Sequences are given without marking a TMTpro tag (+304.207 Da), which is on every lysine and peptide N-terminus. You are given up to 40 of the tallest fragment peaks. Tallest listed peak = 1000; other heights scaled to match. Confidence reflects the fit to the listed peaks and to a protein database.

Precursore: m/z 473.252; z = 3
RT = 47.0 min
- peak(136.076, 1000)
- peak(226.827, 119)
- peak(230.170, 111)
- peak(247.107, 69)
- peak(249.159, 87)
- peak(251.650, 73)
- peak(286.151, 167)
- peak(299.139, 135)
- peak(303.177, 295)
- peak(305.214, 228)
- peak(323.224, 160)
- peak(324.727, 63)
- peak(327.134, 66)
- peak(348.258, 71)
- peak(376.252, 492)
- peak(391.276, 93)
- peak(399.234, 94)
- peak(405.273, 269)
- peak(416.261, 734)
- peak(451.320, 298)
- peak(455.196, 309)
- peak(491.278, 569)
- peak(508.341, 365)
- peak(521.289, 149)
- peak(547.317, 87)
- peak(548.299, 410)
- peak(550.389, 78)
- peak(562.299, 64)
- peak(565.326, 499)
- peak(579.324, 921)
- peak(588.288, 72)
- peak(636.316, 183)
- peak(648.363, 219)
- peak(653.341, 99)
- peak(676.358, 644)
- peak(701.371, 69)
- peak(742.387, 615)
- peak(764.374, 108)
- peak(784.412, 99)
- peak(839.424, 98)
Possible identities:
* ADGQYYLQR 99%
Elemental formula: C57[13C]7H97N15[15N]2O19
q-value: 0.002
From protein: Similar to cell wall-associated protein wapA (Bd0109, Q6MRH5)
Position in protein: 351-359
Precursor neutral mass: 1416.734 Da
Order not fixed by the main ion series: Q8-R9
Assigned peaks: 303.177 = y2, 416.261 = y3, 579.324 = y4, 742.387 = y5, 376.252 = b1, 491.278 = b2, 548.299 = b3, 676.358 = b4, 839.424 = b5, 286.151 = y2-NH3, 399.234 = y3-NH3, 562.299 = y4-NH3, 348.258 = a1, 648.363 = a4, 299.139 = internal YY-CO, 327.134 = internal YY, 455.196 = internal QYY, 136.076 = imm(Y), 305.214 = whole tag

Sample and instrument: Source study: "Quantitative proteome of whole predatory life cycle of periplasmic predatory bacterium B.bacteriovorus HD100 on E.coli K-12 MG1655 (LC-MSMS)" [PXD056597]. The origin of the sample is Bdellovibrio bacteriovorus HD100. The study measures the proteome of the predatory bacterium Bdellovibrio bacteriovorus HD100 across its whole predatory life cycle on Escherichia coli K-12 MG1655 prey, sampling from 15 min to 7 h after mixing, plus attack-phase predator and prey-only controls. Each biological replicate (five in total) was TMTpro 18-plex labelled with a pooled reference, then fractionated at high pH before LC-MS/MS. Recorded for this sample: strain: HD100 and K-12 MG1655; material: cell pellet; genotype: wild type; medium: Ca/HEPES buffer. Protease for the digest: trypsin. Which instrument? Orbitrap Fusion Lumos.